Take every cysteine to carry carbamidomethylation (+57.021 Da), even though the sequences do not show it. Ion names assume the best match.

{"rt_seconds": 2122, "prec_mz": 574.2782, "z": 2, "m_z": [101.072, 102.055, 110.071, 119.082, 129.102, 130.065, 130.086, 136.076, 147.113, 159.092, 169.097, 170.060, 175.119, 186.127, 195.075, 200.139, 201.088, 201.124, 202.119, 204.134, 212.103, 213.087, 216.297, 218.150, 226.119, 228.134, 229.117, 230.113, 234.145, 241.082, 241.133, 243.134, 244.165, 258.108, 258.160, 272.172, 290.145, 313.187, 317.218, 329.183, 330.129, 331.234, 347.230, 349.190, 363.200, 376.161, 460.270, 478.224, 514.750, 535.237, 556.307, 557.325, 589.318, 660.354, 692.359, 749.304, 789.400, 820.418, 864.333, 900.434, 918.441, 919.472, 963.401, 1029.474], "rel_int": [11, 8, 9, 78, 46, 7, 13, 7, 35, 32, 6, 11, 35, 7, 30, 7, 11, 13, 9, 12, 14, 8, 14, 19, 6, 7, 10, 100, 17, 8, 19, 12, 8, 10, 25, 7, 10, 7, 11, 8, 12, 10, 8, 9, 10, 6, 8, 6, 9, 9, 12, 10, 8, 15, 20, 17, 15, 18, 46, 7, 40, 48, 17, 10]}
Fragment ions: 147.113: y1 | 218.150: y2 | 331.234: y3 | 589.318: y5 | 660.354: y6 | 789.400: y7 | 918.441: y8 | 230.113: b2 | 129.102: y1-18 | 130.086: y1-17 | 200.139: y2-18 | 201.124: y2-17 | 900.434: y8-18 | 1029.474: y9-17 | 514.750: y9-18(2+) | 212.103: b2-18 | 213.087: b2-17 | 202.119: a2 | 330.129: internal EEA | 101.072: imm(Q) | 102.055: imm(E)
Proposed sequence: TQEEAEELAK - near certain
Modified residues: none
Elemental formula: C47H78N12O21
Calculated mass: 1146.5404 Da
Precursor mass error: +1.2 ppm
Intensity explained: 38%
Bond coverage: 7 of 9
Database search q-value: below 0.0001
Precursor neutral mass: 1146.542 Da
Order not fixed by the main ion series: T1-Q2

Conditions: Sampled organism(s): Homo sapiens. Conditions of this sample: material: brain tissue; clinical group: idiopathic Parkinson's disease. Proteins were digested with trypsin. The spectra come from Q Exactive HF, and fragmentation was by HCD.